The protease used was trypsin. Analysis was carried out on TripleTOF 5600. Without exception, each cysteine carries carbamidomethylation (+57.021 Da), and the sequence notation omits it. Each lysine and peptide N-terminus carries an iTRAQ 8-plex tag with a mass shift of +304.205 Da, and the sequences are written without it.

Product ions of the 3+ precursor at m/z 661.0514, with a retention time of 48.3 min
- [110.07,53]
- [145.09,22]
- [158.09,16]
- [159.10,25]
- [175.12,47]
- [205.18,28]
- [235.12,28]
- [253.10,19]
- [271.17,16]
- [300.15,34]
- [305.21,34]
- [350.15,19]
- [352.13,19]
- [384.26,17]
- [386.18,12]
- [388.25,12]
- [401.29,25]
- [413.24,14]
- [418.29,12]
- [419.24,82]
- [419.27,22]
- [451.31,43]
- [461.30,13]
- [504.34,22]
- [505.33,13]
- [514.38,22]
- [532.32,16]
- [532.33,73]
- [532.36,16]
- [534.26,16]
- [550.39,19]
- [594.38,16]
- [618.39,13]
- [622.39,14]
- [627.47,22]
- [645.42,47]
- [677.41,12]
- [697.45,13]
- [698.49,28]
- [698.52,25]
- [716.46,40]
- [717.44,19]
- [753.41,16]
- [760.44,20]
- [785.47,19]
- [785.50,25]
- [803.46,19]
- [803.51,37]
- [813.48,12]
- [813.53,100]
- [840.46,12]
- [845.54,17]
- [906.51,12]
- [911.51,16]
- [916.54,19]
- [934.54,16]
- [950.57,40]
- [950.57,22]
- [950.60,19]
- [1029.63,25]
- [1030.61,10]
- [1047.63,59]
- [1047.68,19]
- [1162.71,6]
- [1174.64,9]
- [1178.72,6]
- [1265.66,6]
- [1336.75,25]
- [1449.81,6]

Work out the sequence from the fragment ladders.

The precursor m/z of 661.0514 at charge 3+ translates to a neutral mass of 1980.132 Da.

Start at 19.018 (water plus a proton) and follow the y series from the C-terminus:
y1 175.12: +156.10 = R
y3 401.29: +226.17 = tentatively L/I + L/I
y4 514.38: +113.09 = L/I
y6 698.49: +184.11 = tentatively A + L/I, order unknown
y7 813.53: +115.04 = D
y8 950.57: +137.04 = H
y9 1047.63: +97.06 = P
y ion 1336.75: +289.12 = an unassigned stretch
Beyond the last y ion, up to the whole peptide (MH+): 644.39 = an unassigned stretch

b-ion series, N-terminus onward, starting at 1.007 (a proton):
b2 532.33: +531.32 = tentatively L/I + N, or Q + V, after taking off the terminal +304.21, order unknown
b3 645.42: +113.09 = L/I
b4 716.46: +71.04 = A
b6 934.54: +218.08 = tentatively A + M(+15.99), or M + S, order unknown

Result: [gap 531.32]LA[gap 218.08]PHD[gap 184.11]L[gap 226.17]R, incomplete where a mass is shown. I and L are not distinguished.

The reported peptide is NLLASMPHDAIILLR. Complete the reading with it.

531.32: (+304.21)-NL, 531.332 by calculation
218.08: SM, 218.073 by calculation
184.11: AI, 184.121 by calculation
226.17: LL, 226.168 by calculation
Total: 1980.150 Da calculated, 1980.132 Da from the precursor.

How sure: 99%
Assignments:
  175.12 y1
  401.29 y3
  514.38 y4
  698.49 y6
  813.53 y7
  950.57 y8
  1047.63 y9
  1336.75 y12
  1449.81 y13
  532.33 b2
  645.42 b3
  716.46 b4
  934.54 b6
  271.17 y2-NH3
  384.26 y3-NH3
  1029.63 y9-H2O
  1030.61 y9-NH3
  785.47 b5-H2O
  916.54 b6-H2O
  1265.66 b9-H2O
  504.34 a2
  235.12 int(PH)
  300.15 int(DAI)
  350.15 int(PHD)
  110.07 imm(H)